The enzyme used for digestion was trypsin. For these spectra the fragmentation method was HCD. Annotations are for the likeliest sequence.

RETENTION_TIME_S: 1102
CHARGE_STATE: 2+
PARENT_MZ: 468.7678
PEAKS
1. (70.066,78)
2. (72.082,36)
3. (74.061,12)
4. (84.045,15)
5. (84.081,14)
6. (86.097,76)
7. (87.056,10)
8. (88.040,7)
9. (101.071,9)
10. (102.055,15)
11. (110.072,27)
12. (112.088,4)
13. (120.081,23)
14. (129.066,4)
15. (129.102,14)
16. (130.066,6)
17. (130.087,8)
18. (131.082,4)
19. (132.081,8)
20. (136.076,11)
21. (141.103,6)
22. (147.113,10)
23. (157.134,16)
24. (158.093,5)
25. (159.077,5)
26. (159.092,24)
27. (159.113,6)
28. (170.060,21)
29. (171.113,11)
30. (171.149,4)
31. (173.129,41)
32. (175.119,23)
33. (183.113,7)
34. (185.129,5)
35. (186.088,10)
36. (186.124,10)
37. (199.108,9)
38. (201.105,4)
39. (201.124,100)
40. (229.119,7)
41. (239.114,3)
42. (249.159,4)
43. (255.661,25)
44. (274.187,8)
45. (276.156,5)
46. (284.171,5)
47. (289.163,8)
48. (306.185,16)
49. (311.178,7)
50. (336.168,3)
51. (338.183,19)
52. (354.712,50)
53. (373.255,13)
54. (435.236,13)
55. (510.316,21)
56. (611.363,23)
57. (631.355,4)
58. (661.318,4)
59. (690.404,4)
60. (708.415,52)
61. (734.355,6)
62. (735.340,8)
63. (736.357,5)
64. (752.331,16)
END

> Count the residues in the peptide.
Number of residues: 8.

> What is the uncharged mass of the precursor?
935.521 Da, i.e. (m/z − 1.00728) × 2.

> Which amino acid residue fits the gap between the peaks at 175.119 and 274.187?
Subtraction gives 99.068, which matches the residue mass of valine (V) (99.068).

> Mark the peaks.
immonium P	70.066
immonium V	72.082
immonium T	74.061
immonium L/I	86.097
a1	88.040
immonium H	110.072
immonium R-NH3	112.088
y1-NH3	158.093
internal PT-CO	171.113
y1	175.119
internal PT	199.108
a2	201.124
b2	229.119
internal TH	239.114
y4^2	255.661
y2	274.187
y5^2	306.185
internal PTH	336.168
internal THV	338.183
y6^2	354.712
y3	373.255
internal PTHV	435.236
y4	510.316
y5	611.363
y6-H2O	690.404
y6	708.415

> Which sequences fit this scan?
1. DLPTHVVR (very strong, 99%)

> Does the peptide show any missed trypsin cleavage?
There are none.

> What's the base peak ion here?
Peak at m/z 201.124, assigned a2: the first 2 residues (DL), charge 1+, minus CO.

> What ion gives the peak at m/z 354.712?
Peak at m/z 354.712, assigned y6^2: the last 6 residues (PTHVVR), charge 2+.

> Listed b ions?
b2.